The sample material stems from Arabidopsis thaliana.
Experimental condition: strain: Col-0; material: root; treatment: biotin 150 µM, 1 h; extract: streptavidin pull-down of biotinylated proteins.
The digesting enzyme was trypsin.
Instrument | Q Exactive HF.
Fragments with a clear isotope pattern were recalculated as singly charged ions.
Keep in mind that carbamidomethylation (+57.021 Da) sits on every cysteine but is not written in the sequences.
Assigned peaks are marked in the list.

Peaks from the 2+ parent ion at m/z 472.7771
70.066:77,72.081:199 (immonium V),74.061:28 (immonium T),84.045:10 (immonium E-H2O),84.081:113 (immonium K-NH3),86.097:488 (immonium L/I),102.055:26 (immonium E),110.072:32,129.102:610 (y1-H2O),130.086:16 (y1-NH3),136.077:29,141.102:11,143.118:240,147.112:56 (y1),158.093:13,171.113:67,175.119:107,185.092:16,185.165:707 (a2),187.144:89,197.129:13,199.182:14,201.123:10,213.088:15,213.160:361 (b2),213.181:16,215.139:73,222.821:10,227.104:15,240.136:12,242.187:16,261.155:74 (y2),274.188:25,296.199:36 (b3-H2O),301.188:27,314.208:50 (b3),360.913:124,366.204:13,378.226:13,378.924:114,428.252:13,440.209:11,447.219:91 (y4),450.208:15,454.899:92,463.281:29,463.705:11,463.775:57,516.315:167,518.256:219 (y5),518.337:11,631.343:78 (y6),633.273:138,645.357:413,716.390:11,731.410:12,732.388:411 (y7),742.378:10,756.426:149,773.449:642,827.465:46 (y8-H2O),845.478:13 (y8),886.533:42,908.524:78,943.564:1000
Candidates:
1. VITIAGENK	almost certain, 99%
Mods: none
Cleavages seen: 7 of 8
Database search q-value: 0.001